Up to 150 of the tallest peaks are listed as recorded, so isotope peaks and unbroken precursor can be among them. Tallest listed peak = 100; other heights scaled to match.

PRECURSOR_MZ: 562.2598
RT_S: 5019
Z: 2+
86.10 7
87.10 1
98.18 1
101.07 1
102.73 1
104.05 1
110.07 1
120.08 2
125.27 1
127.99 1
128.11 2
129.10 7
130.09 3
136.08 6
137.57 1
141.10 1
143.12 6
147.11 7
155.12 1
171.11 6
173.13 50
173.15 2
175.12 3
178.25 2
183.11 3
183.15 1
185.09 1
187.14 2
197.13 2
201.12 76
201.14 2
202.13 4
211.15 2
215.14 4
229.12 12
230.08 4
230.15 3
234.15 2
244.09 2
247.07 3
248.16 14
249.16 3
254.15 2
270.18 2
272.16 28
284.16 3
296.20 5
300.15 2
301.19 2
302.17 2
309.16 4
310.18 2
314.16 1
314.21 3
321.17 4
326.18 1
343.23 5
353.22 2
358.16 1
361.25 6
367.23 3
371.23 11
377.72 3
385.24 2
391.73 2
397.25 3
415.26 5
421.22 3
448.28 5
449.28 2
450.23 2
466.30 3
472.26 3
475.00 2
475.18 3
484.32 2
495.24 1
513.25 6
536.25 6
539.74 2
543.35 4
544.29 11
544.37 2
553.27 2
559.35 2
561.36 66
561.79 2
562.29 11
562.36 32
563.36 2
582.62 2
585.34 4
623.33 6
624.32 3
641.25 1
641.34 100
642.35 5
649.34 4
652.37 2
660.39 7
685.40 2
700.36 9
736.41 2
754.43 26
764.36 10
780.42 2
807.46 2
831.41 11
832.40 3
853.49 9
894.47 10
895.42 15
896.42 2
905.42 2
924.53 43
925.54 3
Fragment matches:
175.12: y1 +R
421.22: y3 +VM(ox)
536.25: y4 +D
649.34: y5 +I
764.36: y6 +D
895.42: y7 +M
229.12: b2 +DI
475.18: b4 +MD
585.34: y5-CH4SO
700.36: y6-CH4SO
831.41: y7-CH4SO
201.12: a2
86.10: imm L/I
104.05: imm M
87.10: imm L/I isotope
202.13: a2 isotope
832.40: y7-CH4SO isotope
896.42: y7 isotope
Leading candidate: DIMDIDVM(ox)R
Estimated probability: 0.99
Elemental formula: C45H78N12O17S2
Precursor mass error: +0.1 ppm
Backbone bonds with an ion: 6 of 8
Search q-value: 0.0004
Precursor neutral mass: 1122.505 Da

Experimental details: The sample: organism: Saccharomyces cerevisiae. The protein sample was treated with trypsin for digestion. Dissociation method: HCD.